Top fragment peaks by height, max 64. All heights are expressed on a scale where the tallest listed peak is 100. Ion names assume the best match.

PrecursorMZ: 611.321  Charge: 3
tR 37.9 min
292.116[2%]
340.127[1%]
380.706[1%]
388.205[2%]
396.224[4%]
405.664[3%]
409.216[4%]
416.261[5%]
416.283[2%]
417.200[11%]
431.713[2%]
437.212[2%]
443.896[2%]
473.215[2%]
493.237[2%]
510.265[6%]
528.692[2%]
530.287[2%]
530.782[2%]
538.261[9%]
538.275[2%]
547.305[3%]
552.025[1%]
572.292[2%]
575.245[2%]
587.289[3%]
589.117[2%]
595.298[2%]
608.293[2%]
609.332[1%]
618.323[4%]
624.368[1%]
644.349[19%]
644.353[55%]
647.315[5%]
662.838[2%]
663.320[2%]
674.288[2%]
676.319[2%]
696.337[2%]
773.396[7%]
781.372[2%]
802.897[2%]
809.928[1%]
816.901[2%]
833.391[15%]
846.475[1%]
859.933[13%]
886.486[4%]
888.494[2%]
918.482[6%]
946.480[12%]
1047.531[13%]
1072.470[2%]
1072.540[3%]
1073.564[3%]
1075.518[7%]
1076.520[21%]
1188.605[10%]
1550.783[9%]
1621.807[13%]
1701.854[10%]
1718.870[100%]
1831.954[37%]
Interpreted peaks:
416.261,y4
547.305,y5
644.353,y6
773.396,y7
886.486,y8
1072.540,y10
1550.783,y14
1621.807,y15
1718.870,y16
859.933,y16++
396.224,b4
380.706,b7++
409.216,b8++
946.480,b9
530.287,b10++
1188.605,b11
802.897,y15-NH3++
1701.854,y16-NH3
918.482,a9
1831.954,precursor
437.212,int(HGEL)
510.265,int(PANIN)
Top candidate: IPANINHGELEPMAIGR - very strong
Modified residues: none; Chemical formula: C79H130N24O24S; Intensity explained: 65%; Bonds covered: 11 of 16; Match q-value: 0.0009; Protein: Phosphomethylpyrimidine synthase (thiC, B8GX84); Protein's organism: Caulobacter vibrioides; Peptide ends: one end was not made by the enzyme

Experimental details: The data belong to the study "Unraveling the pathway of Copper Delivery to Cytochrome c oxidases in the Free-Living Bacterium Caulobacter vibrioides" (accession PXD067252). The origin of the sample is Caulobacter vibrioides NA1000. Sample details: strain: NA1000; material: whole cells. Digested with trypsin. Tandem mass spectra were obtained on timsTOF Pro.